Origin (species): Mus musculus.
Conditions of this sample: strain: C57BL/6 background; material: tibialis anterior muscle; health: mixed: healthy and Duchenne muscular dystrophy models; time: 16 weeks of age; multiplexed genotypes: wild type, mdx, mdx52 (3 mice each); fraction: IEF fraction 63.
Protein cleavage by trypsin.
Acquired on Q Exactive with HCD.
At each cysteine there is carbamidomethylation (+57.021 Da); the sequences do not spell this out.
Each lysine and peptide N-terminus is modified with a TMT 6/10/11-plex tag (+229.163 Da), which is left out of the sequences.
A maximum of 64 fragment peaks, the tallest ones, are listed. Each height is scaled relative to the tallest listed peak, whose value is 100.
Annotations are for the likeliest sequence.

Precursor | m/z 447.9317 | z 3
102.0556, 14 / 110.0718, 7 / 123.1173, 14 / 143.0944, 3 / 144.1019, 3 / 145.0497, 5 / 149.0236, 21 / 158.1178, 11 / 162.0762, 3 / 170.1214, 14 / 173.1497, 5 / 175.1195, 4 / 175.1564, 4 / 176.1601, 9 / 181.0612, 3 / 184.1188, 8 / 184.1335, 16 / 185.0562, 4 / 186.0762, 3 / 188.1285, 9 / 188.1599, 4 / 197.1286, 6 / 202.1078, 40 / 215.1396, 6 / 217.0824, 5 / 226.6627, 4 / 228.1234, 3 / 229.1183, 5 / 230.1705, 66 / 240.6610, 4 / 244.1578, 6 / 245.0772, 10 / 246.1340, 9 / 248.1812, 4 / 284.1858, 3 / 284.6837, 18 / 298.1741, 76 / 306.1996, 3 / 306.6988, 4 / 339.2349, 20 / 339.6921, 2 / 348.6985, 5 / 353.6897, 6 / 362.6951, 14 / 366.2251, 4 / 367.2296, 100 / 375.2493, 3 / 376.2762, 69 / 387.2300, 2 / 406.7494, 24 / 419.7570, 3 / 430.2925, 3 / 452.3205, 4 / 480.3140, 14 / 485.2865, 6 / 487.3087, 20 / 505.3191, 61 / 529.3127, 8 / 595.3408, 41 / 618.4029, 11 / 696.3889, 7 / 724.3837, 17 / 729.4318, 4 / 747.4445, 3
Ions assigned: y1 376.2762; y2 505.3191; y3 618.4029; y4 747.4445; b1 367.2296; b1 2+ 184.1188; b2 480.3140; b2 2+ 240.6610; b3 595.3408; b3 2+ 298.1741; b4 724.3837; b4 2+ 362.6951; y2-H2O 487.3087; y2-H2O 2+ 244.1578; y4-H2O 729.4318; b4-H2O 2+ 353.6897; a1 339.2349; a2 452.3205; a4 696.3889; internal DE-CO 217.0824; internal LD 229.1183; internal DE 245.0772; imm E 102.0556; imm H 110.0718; whole tag 230.1705
Ranking:
1. HLDEIEK, low
2. HLDEEIK, very low
Two adjacent residues could be the other way round.
Observed mass: 1340.773 Da